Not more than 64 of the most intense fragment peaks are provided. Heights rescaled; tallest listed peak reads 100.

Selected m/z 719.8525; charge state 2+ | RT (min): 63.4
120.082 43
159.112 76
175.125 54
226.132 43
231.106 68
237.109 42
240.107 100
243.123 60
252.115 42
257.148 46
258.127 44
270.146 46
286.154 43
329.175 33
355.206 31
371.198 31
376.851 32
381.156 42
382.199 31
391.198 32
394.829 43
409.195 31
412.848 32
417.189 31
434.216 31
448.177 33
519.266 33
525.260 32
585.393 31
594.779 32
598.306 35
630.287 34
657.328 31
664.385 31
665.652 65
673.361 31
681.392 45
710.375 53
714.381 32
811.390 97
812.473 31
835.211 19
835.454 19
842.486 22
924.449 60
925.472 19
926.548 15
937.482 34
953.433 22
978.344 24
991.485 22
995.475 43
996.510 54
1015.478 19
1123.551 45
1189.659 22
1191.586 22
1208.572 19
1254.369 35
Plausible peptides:
#1 SVEQAITFEMQR, 0.90
Elemental formula: C61H99N17O21S
Calculated mass: 1437.6922 Da
Intensity explained: 19%
Cleavages seen: 4 of 11
Source protein: Aspartyl/glutamyl-tRNA(Asn/Gln) amidotransferase subunit B (gatB, Q8NR05)
Residues: 240-251
Measured neutral mass: 1437.690 Da
Stretches of unproven order: S1-E3, Q4-A5, T7-E9, M10-R12
Annotated peaks:
120.082  imm(F)
159.112  a2
286.154  y2-NH3
417.189  y3-NH3
434.216  y3
811.390  y6
924.449  y7
1123.551  y9

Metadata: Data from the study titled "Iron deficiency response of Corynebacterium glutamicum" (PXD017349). In terms of species, the sample is from Corynebacterium glutamicum ATCC 13032. The sample: strain: ATCC 13032; genotype: wild type; material: cells; medium: glucose minimal medium; time: late exponential phase; treatment: regular iron; dose: 36 µM iron. The digestion used trypsin. Measured on TripleTOF 6600.